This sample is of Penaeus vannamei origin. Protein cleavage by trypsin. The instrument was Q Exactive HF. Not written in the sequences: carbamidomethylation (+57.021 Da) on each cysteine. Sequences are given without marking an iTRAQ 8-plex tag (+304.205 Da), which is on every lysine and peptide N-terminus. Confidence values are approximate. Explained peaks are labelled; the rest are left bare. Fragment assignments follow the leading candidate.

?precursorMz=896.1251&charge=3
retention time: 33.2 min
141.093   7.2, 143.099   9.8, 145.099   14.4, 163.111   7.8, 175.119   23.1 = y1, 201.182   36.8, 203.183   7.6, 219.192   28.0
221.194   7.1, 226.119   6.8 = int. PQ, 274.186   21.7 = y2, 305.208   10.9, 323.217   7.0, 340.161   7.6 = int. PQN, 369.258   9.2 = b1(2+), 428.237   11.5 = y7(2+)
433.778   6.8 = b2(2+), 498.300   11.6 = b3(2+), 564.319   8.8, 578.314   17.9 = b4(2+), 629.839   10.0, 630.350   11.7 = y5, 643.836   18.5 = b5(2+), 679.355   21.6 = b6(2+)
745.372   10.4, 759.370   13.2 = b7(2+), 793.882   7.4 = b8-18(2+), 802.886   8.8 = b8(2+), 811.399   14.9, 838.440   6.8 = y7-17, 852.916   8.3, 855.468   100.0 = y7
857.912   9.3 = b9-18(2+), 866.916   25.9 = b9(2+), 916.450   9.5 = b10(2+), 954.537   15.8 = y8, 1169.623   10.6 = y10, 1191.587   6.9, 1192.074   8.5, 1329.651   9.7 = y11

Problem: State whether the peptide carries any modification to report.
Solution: No reportable modification.

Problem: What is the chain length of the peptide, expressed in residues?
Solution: 17 residues long.

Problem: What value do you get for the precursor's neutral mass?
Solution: By the relation M = (m/z − 1.00728) × 3, M is 2685.353 Da.

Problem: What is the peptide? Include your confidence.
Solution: KEECMACSQVPQNLEVR, 0.99